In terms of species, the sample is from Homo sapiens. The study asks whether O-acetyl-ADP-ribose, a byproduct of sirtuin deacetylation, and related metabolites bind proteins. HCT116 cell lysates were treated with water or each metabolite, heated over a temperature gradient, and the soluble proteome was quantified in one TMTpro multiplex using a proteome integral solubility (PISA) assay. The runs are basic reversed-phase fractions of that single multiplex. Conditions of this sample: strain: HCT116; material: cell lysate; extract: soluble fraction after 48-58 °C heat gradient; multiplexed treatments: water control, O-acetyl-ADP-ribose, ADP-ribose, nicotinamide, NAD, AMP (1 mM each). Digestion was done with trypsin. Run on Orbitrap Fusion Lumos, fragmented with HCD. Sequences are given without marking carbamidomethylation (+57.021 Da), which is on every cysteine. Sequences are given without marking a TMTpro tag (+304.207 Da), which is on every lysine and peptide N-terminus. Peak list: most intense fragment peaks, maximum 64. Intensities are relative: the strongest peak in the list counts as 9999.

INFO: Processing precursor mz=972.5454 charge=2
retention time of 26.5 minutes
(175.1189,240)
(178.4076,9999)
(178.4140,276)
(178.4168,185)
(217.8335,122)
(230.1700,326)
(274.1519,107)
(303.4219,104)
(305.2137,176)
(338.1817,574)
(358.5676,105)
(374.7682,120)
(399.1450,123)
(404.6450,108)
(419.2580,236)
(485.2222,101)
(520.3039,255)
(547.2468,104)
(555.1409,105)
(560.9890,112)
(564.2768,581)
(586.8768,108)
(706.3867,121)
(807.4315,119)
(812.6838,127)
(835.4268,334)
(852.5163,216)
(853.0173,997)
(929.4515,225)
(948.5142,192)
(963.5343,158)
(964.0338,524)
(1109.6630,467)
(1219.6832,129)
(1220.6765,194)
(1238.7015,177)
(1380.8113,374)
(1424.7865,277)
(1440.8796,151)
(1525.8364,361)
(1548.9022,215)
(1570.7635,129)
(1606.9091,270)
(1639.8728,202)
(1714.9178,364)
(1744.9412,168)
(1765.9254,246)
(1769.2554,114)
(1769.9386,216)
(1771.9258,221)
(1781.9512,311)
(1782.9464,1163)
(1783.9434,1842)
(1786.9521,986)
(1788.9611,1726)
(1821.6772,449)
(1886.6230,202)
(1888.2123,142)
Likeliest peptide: NTWELKPEYR
Match confidence: confident, 99%
Alternative assignments: nothing close
Modifications: only the fixed ones
Formula: C77[13C]14H140N18[15N]4O24
Monoisotopic mass: 1943.0762 Da
Bond coverage: 8 of 9
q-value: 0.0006
From protein: General transcription factor IIF subunit 2 (GTF2F2, P13984)
Position in protein: 231-240
Taxon: Homo sapiens
Measured neutral mass: 1943.076 Da
Order taken from the database: P7-E8
Peaks accounted for:
y4 564.2768
y2 338.1817
parent-NH3^2 964.0338
y6 1109.6630
b6 1380.8113
y9 1525.8364
b4 835.4268
y8 1424.7865
b8 1606.9091
b2 520.3039
y1 175.1189
b1 419.2580
b5 948.5142
y7 1238.7015
cleaved tag 305.2137
parent-H2O^2 963.5343
b3 706.3867
a4 807.4315
y4-NH3 547.2468